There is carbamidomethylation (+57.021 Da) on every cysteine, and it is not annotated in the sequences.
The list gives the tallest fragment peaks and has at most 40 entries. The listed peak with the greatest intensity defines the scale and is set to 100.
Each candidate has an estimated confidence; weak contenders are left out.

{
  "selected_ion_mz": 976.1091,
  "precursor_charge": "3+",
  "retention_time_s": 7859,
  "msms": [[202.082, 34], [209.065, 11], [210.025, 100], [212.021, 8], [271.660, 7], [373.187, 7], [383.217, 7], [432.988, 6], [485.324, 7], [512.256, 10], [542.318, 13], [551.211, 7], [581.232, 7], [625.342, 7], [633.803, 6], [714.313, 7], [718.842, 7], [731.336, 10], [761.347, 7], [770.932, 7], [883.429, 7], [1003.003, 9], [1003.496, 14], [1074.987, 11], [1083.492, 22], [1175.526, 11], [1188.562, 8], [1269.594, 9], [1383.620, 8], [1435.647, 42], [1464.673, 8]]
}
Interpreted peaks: 202.082 (b2); 373.187 (int. PAGF); 383.217 (y3); 512.256 (y4); 551.211 (b5); 625.342 (y5); 761.347 (b7); 883.429 (y7); 1074.987 (y18-NH3 2+); 1083.492 (y18 2+); 1175.526 (y9); 1188.562 (y20 2+); 1435.647 (y11)
Interpretation: SNFSDPLPAGFTQEPYYEEEIEAHR
Est. probability: 90%
Other contenders: none
Mods: none; Molecular formula: C131H184N32O45; Precursor mass error: -1.3 ppm; Explained intensity: 42%; Protein match: Uncharacterized protein (C3747_18g1345c, A0A2V2XAL5); Location: 63-87; Protein's organism: Trypanosoma cruzi

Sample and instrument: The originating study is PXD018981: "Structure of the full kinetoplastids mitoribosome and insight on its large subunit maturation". Species in the dataset: Leishmania tarentolae and Trypanosoma cruzi cruzi. The proteins underwent trypsin digestion. Instrument for these spectra: Q Exactive.